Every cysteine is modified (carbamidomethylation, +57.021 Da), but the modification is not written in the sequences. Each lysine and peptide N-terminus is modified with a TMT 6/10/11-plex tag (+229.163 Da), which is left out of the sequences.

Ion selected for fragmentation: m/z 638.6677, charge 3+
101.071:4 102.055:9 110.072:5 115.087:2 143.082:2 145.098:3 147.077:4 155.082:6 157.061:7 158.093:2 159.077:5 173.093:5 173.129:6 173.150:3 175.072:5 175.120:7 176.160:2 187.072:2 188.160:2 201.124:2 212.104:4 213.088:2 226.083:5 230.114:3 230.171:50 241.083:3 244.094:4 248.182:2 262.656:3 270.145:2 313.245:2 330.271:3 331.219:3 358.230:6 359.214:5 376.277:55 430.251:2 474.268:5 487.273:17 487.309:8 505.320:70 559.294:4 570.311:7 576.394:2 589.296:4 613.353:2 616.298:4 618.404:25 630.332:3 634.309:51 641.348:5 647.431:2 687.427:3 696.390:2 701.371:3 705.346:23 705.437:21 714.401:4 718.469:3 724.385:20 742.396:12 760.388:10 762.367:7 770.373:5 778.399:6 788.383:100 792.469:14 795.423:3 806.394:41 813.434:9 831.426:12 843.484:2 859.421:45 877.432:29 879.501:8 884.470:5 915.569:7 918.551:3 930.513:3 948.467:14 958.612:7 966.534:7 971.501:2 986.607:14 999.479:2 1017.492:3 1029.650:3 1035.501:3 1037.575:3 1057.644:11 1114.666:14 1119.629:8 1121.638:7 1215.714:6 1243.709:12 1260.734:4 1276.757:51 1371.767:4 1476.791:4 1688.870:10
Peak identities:
376.277 y1 +K
505.320 y2 +E
618.404 y3 +L
705.437 y4 +S
792.469 y5 +S
879.501 y6 +S
966.534 y7 +S
1037.575 y8 +A
358.230 b1 +Q
487.273 b2 +E
634.309 b3 +M[+15.9949]
705.346 b4 +A
806.394 b5 +T
877.432 b6 +A
948.467 b7 +A
1035.501 b8 +S
487.309 y2-H2O
687.427 y4-H2O
770.373 y13-NH3^2
570.311 b3-CH4SO
616.298 b3-H2O
641.348 b4-CH4SO
742.396 b5-CH4SO
788.383 b5-H2O
813.434 b6-CH4SO
859.421 b6-H2O
884.470 b7-CH4SO
971.501 b8-CH4SO
1017.492 b8-H2O
778.399 a5
115.087 int AA-CO
143.082 int AA
145.098 int AT-CO
147.077 int SS-CO
155.082 int AT-H2O
157.061 int SS-H2O
159.077 int AS
173.093 int AT
173.129 int SL-CO
175.072 int SS
201.124 int SL
212.104 int AAS-H2O
230.114 int AAS
101.071 imm. Q
102.055 imm. E
230.171 intact tag
Proposed peptide: QEM[+15.9949]ATAASSSSLEK - 99%
Chemical formula: C73[13C]8H138N18[15N]2O30S
Monoisotopic mass: 1912.9818 Da
Matched intensity: 69%
Observed mass: 1912.981 Da
Specificity: one end was not made by the enzyme
Residues the ladder does not order: none

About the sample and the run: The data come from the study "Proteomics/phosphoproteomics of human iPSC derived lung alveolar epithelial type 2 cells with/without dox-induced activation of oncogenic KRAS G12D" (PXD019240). The sample derives from Homo sapiens. Recorded for this sample: strain: iPSC line with NKX2-1 GFP and SFTPC tdTomato reporters; material: iPSC-derived alveolar epithelial type 2 cells; genotype: doxycycline-inducible KRAS G12D in AAVS1; extract: whole proteome; tmt mix: doxycycline vs vehicle. Proteins were proteolysed with trypsin. The instrument was Q Exactive HF-X. Processing: isotope clusters collapsed and converted to charge 1; other peaks left as measured.